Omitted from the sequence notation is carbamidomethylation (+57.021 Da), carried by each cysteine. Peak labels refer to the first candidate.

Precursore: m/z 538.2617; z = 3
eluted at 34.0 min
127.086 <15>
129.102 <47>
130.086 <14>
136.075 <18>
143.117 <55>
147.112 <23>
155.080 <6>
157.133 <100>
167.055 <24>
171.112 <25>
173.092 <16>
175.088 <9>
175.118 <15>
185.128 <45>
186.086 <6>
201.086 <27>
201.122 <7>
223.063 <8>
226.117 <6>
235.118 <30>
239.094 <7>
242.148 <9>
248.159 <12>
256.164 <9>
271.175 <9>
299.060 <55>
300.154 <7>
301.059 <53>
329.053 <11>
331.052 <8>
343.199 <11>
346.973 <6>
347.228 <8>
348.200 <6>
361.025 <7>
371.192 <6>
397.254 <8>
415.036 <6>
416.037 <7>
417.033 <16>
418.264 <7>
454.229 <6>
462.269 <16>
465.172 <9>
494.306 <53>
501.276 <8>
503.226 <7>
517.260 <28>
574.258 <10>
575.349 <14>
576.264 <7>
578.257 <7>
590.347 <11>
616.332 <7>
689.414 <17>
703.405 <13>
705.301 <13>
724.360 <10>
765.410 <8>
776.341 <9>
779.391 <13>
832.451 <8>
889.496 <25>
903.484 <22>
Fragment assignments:
  129.102 y1-H2O
  130.086 y1-NH3
  147.112 y1
  175.088 a2
  397.254 y3
  494.306 y4
  576.264 b6
  705.301 b7
  724.360 y6
  776.341 b8
Possible sequences:
* AMKGGMEALDDPHIK (good)
Modifications: none; Error: -7.2 ppm; Intensity explained: 18%; Backbone bonds with an ion: 7 of 14; Stretches of unproven order: A1-M6, H13-I14
Another precursor seems to contribute: AIAEVATAVTK/2 at m/z 537.31, with b2 185.128, y2 248.159, b3 256.164, y3 347.228, y4 418.264, y6 590.347, y7 689.414, y9 889.496

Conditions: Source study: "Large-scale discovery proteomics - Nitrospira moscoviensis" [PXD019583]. The origin of the sample is Nitrospira moscoviensis. Experimental condition: run type: fraction series; strain: M-1; genome: NZ_CP011801.1; material: cells; medium: NOB mineral salts medium with nitrite; setting: membrane bioreactor, steady state; extract: soluble protein fraction, high pH reversed-phase fractionated; fraction: high pH fraction 3. Proteolysis was carried out with trypsin. MS used: Q Exactive.